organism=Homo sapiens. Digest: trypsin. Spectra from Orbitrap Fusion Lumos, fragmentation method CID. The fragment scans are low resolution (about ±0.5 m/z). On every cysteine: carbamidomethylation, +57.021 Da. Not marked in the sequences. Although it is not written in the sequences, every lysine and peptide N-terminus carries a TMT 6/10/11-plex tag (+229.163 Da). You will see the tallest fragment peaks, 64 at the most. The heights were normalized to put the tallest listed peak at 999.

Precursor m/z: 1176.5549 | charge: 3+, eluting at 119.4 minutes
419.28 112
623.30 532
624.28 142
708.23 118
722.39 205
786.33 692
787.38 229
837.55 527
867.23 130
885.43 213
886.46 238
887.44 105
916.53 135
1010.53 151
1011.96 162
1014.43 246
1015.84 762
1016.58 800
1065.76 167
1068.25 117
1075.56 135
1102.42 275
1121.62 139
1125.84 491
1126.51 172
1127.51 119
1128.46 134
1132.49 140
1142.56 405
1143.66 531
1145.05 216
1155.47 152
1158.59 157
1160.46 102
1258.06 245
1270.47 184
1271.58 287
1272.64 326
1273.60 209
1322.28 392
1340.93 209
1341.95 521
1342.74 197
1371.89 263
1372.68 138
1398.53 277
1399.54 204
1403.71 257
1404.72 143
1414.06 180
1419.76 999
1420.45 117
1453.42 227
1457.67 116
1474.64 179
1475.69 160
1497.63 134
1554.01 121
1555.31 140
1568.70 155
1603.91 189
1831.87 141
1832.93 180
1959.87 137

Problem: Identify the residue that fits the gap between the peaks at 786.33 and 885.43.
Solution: The spacing of 99.10 matches valine (V), whose residue mass is 99.07.

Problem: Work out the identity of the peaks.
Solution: 1015.84 is b17++; 786.33 is y6; 623.30 is y5; 1142.56 is y9; 1322.28 is b22++; 1272.64 is b10; 1398.53 is y11; 1102.42 is b8; 1371.89 is b23++; 1403.71 is b11; 1014.43 is y8; 1258.06 is b21++; 886.46 is b6; 787.38 is y6 M+1; 1453.42 is b24++; 885.43 is y7; 1273.60 is b10 M+1; 1399.54 is y11 M+1; 1603.91 is b13; 1270.47 is y10; 1832.93 is b15 M+1; 1474.64 is b12; 1065.76 is b18++; 1475.69 is b12 M+1; 1568.70 is y13; 1404.72 is b11 M+1; 624.28 is y5 M+1; 1831.87 is b15; 1555.31 is b26++; 1959.87 is b16; 916.53 is b15++; 1497.63 is y12; 1128.46 is y19++; 867.23 is b14++; 419.28 is y3; 887.44 is b6 M+1

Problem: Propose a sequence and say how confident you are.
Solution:
1. VAEDLESEGLMAEEVQAVQQQEVYGM(+15.99)M(+15.99)PR, very strong, 99%

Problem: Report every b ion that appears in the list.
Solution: b6, b8, b10, b11, b12, b13, b14, b15, b16, b17, b18, b21, b22, b23, b24 and b26.